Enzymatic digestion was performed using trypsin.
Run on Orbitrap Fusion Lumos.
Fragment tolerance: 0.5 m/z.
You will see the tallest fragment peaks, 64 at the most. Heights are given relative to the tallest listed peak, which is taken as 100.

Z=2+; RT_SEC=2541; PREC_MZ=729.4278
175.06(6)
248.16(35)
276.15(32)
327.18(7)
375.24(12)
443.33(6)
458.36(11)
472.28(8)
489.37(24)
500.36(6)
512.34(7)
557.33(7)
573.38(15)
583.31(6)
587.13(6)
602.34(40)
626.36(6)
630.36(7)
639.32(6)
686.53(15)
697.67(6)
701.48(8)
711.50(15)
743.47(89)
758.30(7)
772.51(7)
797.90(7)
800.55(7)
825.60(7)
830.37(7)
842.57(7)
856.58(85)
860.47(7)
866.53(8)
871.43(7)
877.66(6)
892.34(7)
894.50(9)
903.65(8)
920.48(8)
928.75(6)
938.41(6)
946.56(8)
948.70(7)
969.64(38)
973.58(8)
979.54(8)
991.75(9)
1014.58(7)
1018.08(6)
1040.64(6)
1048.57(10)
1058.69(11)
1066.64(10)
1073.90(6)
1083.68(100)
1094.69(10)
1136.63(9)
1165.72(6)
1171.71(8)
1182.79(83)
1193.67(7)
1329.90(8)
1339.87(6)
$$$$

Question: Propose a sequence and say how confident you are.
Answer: (+57.02)-AFVNLLGIDLVAR [0.85]

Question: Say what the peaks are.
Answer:
ion	m/z
y1	175.06
a2	248.16
b2	276.15
y3-H2O	327.18
b3	375.24
y4	458.36
b4-NH3	472.28
b4	489.37
y5	573.38
b5	602.34
y6	686.53
y7	743.47
b7	772.51
y8	856.58
y9	969.64
y10-NH3	1066.64
y10	1083.68
y11-NH3	1165.72
y11	1182.79
y12	1329.90

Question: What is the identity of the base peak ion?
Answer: The m/z 1083.68 peak is y10, meaning the last 10 residues (NLLGIDLVAR), charge 1+.

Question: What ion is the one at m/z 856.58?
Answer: Assignment for m/z 856.58: y8, i.e. the last 8 residues (LGIDLVAR), charge 1+.

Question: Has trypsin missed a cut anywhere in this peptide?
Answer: None were missed.

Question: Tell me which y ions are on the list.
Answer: y1, y4, y5, y6, y7, y8, y9, y10, y11 and y12.